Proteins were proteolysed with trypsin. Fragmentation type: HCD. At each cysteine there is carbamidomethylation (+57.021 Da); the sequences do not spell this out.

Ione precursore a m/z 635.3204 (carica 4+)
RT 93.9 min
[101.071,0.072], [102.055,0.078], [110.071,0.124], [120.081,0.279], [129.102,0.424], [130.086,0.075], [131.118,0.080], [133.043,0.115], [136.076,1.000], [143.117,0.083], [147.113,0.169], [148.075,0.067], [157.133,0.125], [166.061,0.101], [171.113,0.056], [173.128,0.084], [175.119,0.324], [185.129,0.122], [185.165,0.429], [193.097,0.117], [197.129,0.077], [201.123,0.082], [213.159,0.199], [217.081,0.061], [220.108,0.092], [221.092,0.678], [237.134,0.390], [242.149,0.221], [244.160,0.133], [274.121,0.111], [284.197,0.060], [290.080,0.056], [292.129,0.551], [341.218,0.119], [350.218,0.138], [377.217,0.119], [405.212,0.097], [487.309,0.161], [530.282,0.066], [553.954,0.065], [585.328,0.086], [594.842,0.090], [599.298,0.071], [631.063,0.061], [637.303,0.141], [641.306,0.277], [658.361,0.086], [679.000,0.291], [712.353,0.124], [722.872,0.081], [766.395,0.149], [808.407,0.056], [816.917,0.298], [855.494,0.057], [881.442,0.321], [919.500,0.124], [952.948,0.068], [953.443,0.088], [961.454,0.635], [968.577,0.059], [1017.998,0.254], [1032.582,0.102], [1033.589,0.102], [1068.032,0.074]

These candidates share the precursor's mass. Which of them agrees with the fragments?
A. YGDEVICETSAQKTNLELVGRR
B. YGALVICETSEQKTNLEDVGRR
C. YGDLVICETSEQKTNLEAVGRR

Result: B, YGALVICETSEQKTNLEDVGRR.

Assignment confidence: 99%
Ion assignments: 136.076: imm Y | 221.092: b2 | 961.454: y16^2+ | 292.129: b3 | 185.165: LV-CO internal | 175.119: y1 | 881.442: y15^2+ | 816.917: y14^2+ | 679.000: y17^3+ | 641.306: y16^3+ | 1017.998: y17^2+ | 242.149: GAL internal | 213.159: LV internal | 487.309: y4 | 766.395: y13^2+ | 244.160: y4^2+ | 157.133: AL-CO internal | 185.129: AL internal | 341.218: GALV internal | 377.217: a4 | 193.097: a2 | 133.043: imm C(cam) | 274.121: b3-H2O | 405.212: b4 | 953.443: y16-NH3^2+ iso1 | 585.328: y10-H2O^2+ | 658.361: y11^2+ | 722.872: y12^2+ | 102.055: imm E | 130.086: y3^3+ | 101.071: imm Q | 952.948: y16-NH3^2+ | 530.282: y9^2+ | 631.063: precursor-NH3^4+ | 217.081: SE internal | 284.197: ALV internal | 808.407: y14-NH3^2+ | 290.080: CE internal